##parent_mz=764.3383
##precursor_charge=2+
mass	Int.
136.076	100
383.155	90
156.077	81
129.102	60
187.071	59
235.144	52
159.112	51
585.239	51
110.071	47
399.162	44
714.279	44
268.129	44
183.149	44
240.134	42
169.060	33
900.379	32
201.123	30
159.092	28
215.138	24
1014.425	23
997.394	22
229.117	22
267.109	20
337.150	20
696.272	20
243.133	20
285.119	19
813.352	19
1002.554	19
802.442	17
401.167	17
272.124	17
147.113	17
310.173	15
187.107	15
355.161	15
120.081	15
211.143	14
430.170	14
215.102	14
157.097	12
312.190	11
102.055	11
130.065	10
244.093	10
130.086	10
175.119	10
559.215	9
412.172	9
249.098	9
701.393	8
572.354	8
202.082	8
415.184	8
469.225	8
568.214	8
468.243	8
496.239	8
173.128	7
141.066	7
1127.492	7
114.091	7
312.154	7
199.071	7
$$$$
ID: EGVDLNSVEWNEH
Conf.: 99%
Mods: none | Theoretical neutral mass: 1526.6638 Da | Share of listed intensity explained: 64% | Bonds covered: 10 of 12 | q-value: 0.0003 | Residues the ladder does not order: E1-G2, V3-D4
Interpreted peaks:
m/z 383.155: b4-H2O
m/z 156.077: y1
m/z 129.102: internal-GV-CO
m/z 187.071: b2
m/z 159.112: internal-SV-CO
m/z 585.239: y4
m/z 110.071: imm H
m/z 399.162: y3
m/z 714.279: y5
m/z 268.129: b3-H2O
m/z 169.060: b2-H2O
m/z 900.379: y7
m/z 201.123: internal-DL-CO
m/z 159.092: imm W
m/z 1014.425: y8
m/z 997.394: y8-NH3
m/z 229.117: internal-DL
m/z 267.109: y2-H2O
m/z 696.272: y5-H2O
m/z 285.119: y2
m/z 813.352: y6
m/z 401.167: b4
m/z 272.124: internal-GVD
m/z 187.107: internal-SV
m/z 430.170: internal-EWN
m/z 215.102: internal-VD
m/z 157.097: internal-GV
m/z 102.055: a1
m/z 244.093: internal-NE
m/z 559.215: internal-EWNE
m/z 202.082: internal-NS
m/z 568.214: y4-NH3
m/z 496.239: b5-H2O

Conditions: Protease: trypsin. Mass spectrometer used: Q Exactive. Fragment m/z values are singly charged equivalents where a charge could be assigned, and as recorded otherwise.